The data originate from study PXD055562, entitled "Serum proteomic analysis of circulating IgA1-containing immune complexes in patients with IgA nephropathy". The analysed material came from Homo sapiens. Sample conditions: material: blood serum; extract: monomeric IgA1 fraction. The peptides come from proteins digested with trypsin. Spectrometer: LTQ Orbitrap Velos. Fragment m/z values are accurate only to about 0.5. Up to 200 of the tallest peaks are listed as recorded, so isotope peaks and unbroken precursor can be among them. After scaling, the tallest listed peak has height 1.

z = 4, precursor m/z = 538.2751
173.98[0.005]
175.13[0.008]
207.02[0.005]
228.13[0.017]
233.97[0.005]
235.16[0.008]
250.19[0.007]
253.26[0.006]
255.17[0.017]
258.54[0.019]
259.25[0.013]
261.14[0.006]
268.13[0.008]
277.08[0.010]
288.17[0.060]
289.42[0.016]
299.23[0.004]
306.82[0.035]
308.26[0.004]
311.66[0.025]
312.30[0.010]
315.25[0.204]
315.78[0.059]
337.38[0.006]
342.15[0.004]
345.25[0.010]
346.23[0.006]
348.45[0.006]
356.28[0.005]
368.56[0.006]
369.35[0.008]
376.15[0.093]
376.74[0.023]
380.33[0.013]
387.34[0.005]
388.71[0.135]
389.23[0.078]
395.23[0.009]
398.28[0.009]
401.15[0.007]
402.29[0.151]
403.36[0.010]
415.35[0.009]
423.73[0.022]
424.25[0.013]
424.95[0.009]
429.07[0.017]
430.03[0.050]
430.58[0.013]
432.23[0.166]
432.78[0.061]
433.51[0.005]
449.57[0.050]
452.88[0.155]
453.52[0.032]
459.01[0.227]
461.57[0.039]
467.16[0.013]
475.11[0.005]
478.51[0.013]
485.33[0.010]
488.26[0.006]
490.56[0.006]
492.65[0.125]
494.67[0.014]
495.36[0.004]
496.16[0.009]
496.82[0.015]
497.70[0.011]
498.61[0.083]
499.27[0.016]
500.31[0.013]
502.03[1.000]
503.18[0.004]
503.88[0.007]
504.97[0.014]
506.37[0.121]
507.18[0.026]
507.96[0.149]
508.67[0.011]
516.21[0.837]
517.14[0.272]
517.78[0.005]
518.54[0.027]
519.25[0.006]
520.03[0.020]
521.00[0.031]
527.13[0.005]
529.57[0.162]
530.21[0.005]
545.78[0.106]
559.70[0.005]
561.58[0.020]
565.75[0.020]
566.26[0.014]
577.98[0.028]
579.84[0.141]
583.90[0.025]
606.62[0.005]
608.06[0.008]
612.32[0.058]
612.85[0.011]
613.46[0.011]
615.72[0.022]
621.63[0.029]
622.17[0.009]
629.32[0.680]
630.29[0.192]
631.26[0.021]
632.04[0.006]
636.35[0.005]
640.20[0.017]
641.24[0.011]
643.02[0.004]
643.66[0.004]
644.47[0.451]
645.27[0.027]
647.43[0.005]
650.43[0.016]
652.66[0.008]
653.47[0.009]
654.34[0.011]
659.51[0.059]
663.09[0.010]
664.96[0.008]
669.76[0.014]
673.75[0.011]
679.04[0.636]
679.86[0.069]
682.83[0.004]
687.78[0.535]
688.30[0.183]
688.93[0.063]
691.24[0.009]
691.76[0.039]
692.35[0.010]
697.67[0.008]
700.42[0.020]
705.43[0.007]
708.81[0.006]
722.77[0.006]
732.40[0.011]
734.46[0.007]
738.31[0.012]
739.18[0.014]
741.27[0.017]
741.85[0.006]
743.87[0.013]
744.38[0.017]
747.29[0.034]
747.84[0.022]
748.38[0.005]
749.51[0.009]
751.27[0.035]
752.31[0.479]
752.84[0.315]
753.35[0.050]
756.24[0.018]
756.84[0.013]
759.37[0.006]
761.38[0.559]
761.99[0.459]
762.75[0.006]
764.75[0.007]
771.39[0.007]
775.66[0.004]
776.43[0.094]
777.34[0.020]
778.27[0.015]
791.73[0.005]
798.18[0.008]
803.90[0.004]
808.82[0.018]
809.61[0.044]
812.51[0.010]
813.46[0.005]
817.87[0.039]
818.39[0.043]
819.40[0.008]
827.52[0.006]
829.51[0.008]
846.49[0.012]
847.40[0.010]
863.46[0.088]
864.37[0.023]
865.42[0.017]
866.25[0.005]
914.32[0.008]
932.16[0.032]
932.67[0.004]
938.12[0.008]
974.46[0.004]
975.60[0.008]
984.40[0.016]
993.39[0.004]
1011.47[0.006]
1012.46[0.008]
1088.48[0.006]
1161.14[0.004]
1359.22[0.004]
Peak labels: y3 +RQR 459.01, y4 +G 516.21, y5²⁺ +N 315.78, y8²⁺ +EDH 506.37, y10²⁺ +YI 644.47, y10³⁺ 430.03, b7 863.46, b7²⁺ 432.23, b13²⁺ 817.87, y5-H2O 612.32, b12-H2O²⁺ or b12-NH3²⁺ 752.31, y4+i 517.14
Plausible peptides:
* FQTIPLYYIEDHNGRQR (0.85)
Intensity explained: 25%
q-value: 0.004
Observed mass: 2149.071 Da